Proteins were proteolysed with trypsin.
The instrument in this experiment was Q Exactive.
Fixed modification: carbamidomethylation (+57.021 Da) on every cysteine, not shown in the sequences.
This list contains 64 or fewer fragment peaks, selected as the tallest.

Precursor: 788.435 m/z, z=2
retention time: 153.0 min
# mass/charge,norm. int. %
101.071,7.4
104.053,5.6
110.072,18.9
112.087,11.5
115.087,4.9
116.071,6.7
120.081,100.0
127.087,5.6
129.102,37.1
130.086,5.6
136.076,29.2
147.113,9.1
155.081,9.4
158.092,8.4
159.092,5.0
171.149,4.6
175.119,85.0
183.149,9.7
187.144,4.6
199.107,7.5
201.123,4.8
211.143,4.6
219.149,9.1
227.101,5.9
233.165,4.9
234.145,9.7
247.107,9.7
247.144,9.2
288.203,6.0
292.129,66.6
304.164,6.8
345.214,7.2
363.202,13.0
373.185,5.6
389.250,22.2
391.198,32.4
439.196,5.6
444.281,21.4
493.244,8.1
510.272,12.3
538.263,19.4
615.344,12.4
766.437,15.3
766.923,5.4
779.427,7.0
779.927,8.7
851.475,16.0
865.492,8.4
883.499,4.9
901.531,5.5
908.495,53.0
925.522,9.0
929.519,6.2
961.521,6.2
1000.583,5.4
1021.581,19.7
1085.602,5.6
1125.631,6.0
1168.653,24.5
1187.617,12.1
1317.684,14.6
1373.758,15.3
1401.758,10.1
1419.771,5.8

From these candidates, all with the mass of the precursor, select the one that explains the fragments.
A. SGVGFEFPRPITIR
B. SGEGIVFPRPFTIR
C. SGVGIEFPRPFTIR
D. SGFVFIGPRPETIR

Answer: D
Matched b and y fragment ions: 5 for A, 5 for B, 5 for C and 11 for D.

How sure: 99%
What each peak is: 120.081 (imm. F), 175.119 (y1), 292.129 (b3), 908.495 (y8-17), 391.198 (b4), 1168.653 (y10-17), 389.250 (y3), 1021.581 (y9-17), 538.263 (b5), 851.475 (y7-17), 1373.758 (a13), 363.202 (a4), 615.344 (y5), 510.272 (a5), 1187.617 (b11), 112.087 (imm. R-17), 1401.758 (b13), 155.081 (internal-GP), 247.144 (internal-FV), 219.149 (internal-FV-28), 925.522 (y8), 779.927 (prec-17^2), 158.092 (y1-17), 199.107 (internal-PE-28), 779.427 (prec-18^2), 304.164 (internal-GFV), 961.521 (b9), 288.203 (y2), 227.101 (internal-PE), 127.087 (internal-GP-28), 373.185 (b4-18)